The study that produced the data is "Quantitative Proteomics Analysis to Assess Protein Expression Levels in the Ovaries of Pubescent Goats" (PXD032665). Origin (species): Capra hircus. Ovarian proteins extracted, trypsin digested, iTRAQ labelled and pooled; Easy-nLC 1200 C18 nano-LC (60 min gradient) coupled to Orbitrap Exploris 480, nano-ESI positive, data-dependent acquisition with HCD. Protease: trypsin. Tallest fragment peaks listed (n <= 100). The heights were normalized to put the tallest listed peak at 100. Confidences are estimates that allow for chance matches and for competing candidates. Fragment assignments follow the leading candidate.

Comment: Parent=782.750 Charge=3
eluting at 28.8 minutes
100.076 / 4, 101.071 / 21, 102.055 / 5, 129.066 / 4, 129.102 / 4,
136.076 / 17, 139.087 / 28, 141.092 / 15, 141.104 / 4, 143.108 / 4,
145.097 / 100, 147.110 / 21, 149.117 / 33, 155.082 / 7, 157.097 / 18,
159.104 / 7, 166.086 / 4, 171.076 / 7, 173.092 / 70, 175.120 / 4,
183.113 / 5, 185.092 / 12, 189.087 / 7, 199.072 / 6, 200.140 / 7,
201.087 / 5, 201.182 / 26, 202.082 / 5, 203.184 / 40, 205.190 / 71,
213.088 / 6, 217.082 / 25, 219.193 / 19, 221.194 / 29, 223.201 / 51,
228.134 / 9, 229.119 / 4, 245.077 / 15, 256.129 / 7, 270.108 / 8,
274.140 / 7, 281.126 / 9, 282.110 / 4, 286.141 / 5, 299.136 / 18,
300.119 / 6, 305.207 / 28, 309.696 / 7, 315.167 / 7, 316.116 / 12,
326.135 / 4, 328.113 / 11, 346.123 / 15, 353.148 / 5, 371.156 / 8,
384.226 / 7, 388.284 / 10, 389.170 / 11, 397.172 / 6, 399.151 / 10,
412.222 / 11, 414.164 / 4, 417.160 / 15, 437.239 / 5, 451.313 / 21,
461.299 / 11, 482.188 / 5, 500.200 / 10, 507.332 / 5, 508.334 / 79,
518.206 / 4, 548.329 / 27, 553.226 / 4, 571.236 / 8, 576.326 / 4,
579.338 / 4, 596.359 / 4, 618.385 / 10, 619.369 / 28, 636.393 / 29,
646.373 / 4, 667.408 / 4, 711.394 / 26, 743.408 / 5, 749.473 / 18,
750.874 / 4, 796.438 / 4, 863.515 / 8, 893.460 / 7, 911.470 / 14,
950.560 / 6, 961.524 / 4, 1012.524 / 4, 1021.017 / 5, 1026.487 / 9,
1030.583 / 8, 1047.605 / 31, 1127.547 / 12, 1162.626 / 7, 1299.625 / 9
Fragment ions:
451.31: y1
508.33: y2
636.39: y3
749.47: y4
863.52: y5
950.56: y6
1047.61: y7
1162.63: y8
173.09: b2
274.14: b3
389.17: b4
518.21: b5
1299.63: b9
618.39: y3-18
619.37: y3-17
1030.58: y7-17
155.08: b2-18
256.13: b3-18
371.16: b4-18
500.20: b5-18
571.24: b6-18
145.10: a2
300.12: int(DPS)
328.11: int(TDE-18)
346.12: int(TDE)
417.16: int(ATDE)
711.39: int(YK(+304.21)D)
796.44: int(EAYK(+304.21))
101.07: Q immonium
102.06: E immonium
136.08: Y immonium
305.21: whole tag
Suggested sequence: TATDEAYK(+304.21)DPSNLQGK(+304.21)
Probability: 99%
Competing matches: none
Modifications: an iTRAQ 8-plex tag on K8 and an iTRAQ 8-plex tag on K16
Explained intensity: 45%
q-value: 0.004
Observed mass: 2345.228 Da
Residues whose order the peaks leave open: T1-A2, A6-K8